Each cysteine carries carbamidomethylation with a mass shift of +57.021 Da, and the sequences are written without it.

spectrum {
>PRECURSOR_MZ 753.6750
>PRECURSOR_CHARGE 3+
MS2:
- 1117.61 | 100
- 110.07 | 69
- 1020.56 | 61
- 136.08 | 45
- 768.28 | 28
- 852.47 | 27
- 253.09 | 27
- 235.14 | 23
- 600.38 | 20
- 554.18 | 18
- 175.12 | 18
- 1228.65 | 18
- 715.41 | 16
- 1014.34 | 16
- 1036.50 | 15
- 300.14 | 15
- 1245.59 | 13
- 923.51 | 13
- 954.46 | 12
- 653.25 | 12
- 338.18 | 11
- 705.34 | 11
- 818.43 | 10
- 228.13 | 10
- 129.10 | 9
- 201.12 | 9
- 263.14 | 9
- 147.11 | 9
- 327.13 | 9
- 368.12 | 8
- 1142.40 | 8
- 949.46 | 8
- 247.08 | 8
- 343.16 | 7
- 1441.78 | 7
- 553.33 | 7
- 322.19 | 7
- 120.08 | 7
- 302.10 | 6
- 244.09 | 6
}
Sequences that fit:
1. HDDADVDMDQPPAHDLAQLR - 0.99
Chemical formula: C93H143N29O35S
Bonds covered: 13 of 19
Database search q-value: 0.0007
Neutral mass: 2258.003 Da
Residues whose order the peaks leave open: H1-D2, A4-D5, M8-D9, L16-L19
Ion assignments: H immonium 110.07; y1+ 175.12; int. DQ 244.09; int. DM 247.08; b2+ 253.09; int. DDA 302.10; b3+ 368.12; b5+ 554.18; y5+ 600.38; b6+ 653.25; y6+ 715.41; b7+ 768.28; y7+ 852.47; y8+ 923.51; b9+ 1014.34; y9+ 1020.56; y10+ 1117.61; b10+ 1142.40; y11-NH3+ 1228.65

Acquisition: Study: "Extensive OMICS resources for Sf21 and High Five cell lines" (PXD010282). Organisms in this study: Spodoptera frugiperda and Trichoplusia ni. Experimental condition: strain: Sf21; material: cells; extract: tryptic peptides, high pH reversed-phase prefractionated; method: MaxQuant Andromeda peak list, HCD FTMS. The protease used was trypsin. The software merged each recognised isotope cluster into one peak at charge 1.